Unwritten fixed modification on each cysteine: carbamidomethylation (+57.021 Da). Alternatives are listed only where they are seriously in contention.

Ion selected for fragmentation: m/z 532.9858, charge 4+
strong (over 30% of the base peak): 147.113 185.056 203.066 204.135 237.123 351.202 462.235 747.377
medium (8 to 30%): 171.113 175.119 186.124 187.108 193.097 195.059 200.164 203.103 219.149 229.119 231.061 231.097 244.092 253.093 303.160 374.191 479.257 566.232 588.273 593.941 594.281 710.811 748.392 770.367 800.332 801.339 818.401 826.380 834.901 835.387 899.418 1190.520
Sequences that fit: {"DDTEENHLRDYFDQFGK": "99%"}
Modifications: none
Formula: C92H129N25O34
Calculated monoisotopic mass: 2127.9134 Da
Mass error: +0.3 ppm
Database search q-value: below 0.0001
Protein: Heterogeneous nuclear ribonucleoprotein A1 (hnrnpa1b, Q803K3)
Protein positions: 133-149
Protein's organism: Danio rerio
Observed mass: 2127.914 Da
Residues whose order the peaks leave open: N6-L8, R9-F12
Peak annotations: 147.113 = y(1)+, 186.124 = y(2)-H2O+, 187.108 = y(2)-NH3+, 203.066 = a(2)+, 204.135 = y(2)+, 231.061 = b(2)+, 351.202 = y(3)+, 462.235 = y(4)-NH3+, 479.257 = y(4)+, 588.273 = y(9)++, 594.281 = y(5)+, 770.367 = y(12)++, 826.380 = y(13)-NH3++, 834.901 = y(13)++, 899.418 = y(14)++

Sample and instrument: The specimen is from Danio rerio. Recorded for this sample: material: whole brain homogenate. Protease for the digest: trypsin. Acquisition was done on Q Exactive.